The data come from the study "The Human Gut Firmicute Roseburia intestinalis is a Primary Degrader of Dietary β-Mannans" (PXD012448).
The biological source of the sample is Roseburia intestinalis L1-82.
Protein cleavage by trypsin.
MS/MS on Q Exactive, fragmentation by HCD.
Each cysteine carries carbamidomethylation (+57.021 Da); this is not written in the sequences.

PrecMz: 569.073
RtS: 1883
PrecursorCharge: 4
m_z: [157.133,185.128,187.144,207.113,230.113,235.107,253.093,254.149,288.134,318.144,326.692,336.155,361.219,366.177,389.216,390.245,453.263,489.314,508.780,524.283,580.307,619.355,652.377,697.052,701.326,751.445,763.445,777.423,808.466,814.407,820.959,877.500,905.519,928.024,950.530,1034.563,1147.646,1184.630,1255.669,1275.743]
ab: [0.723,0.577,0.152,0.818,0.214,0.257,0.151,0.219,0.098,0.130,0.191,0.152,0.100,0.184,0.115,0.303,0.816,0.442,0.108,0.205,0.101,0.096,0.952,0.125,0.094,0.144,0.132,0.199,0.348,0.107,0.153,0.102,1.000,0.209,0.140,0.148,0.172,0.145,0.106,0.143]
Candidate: IASFTIDHIKLEPGVYVSRK
Est. probability: 99%
Theoretical neutral mass: 2272.2580 Da | Matched intensity: 82% | Bonds covered: 14 of 19 | Source protein: S-ribosylhomocysteine lyase (luxS, C7GD57) | Residues: 4-23 | Precursor neutral mass: 2272.263 Da | Order not shown by the fragments: I1-A2, S3-F4, H8-I9, S18-K20
Ions assigned: 905.519 y(8) | 652.377 y(5) | 207.113 int. SF-CO | 453.263 y(8)(2+) | 157.133 a(2) | 185.128 b(2) | 489.314 y(4) | 808.466 y(7) | 390.245 y(3) | 235.107 int. SF | 254.149 b(3)-H2O | 928.024 y(16)(2+) | 326.692 y(5)(2+) | 366.177 int. IDH | 1147.646 y(10) | 820.959 y(14)(2+) | 336.155 int. SFT | 253.093 int. DH | 1034.563 y(9) | 751.445 y(6) | 1275.743 y(11) | 763.445 y(13)(2+) | 318.144 int. SFT-H2O | 697.052 y(18)(3+) | 508.780 y(9)-H2O(2+) | 877.500 y(15)(2+)